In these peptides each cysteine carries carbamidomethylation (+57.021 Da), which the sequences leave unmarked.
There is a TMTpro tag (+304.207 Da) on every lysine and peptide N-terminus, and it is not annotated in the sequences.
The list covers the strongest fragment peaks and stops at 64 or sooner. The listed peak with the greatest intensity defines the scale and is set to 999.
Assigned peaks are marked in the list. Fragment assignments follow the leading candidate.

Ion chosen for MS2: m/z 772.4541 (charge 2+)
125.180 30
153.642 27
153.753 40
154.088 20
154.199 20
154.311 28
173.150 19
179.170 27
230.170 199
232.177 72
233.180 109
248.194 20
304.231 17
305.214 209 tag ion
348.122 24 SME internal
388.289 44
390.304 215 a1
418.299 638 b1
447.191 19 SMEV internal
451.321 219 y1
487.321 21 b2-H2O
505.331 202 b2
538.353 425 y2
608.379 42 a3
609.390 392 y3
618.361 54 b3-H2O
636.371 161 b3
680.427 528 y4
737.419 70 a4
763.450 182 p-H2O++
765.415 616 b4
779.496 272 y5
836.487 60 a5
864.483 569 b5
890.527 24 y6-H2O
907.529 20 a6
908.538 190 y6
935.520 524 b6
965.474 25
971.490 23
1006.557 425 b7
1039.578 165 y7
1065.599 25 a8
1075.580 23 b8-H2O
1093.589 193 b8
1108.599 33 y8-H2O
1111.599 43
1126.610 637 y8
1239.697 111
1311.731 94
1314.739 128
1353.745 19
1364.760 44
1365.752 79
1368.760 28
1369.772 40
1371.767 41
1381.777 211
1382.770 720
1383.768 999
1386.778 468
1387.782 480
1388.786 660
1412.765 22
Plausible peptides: {"ISMEVAASK": "very strong, 99%"}
Modified residues: only the fixed ones
Precursor error: -0.0 ppm
Share of listed intensity explained: 59%
Cleavages seen: 8 of 8
Source protein: 1-acyl-sn-glycerol-3-phosphate acyltransferase gamma (Agpat3, Q9D517)
Position in protein: 187-195
Protein's organism: Mus musculus
Neutral mass: 1542.894 Da

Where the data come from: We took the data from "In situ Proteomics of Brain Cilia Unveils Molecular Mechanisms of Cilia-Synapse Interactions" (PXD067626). Source organism: Mus musculus. Recorded for this sample: extract: streptavidin-enriched biotinylated proteins; fraction: fraction 7. Proteolytic enzyme: trypsin. Precursor fragmentation: HCD.